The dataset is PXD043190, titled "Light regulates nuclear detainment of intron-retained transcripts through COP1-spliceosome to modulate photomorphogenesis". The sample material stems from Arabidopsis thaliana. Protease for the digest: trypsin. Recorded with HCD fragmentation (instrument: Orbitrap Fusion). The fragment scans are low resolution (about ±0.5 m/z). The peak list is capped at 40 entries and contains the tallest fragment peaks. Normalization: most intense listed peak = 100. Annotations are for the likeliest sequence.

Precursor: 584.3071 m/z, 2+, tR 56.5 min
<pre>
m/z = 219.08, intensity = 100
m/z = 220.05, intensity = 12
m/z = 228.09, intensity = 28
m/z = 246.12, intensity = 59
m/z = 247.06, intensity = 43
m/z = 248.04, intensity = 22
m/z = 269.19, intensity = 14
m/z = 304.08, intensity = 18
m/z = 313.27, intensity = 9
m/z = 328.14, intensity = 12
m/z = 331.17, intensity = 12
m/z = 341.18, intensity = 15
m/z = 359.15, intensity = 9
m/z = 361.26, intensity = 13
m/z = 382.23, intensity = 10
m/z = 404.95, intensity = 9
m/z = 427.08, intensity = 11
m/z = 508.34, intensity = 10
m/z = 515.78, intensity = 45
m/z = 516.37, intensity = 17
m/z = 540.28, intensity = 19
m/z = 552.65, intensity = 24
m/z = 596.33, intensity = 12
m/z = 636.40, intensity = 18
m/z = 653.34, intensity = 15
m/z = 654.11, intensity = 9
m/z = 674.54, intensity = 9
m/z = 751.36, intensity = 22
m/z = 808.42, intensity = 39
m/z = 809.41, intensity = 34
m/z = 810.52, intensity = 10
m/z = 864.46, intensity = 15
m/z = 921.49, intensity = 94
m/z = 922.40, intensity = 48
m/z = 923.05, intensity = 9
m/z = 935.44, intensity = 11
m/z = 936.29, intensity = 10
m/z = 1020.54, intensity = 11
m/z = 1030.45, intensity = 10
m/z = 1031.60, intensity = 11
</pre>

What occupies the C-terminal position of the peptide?
Lysine, K.

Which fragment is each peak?
| m/z | ion |
|---|---|
| 361.26 | y3 |
| 508.34 | y4 |
| 636.40 | y5 |
| 751.36 | y6 |
| 864.46 | y7 |
| 921.49 | y8 |
| 1020.54 | y9 |
| 304.08 | b3 |
| 219.08 | a2 |
| 922.40 | y8 13C |

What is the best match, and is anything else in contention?
M[Oxidation]VGLDQFITK
Certainty: secure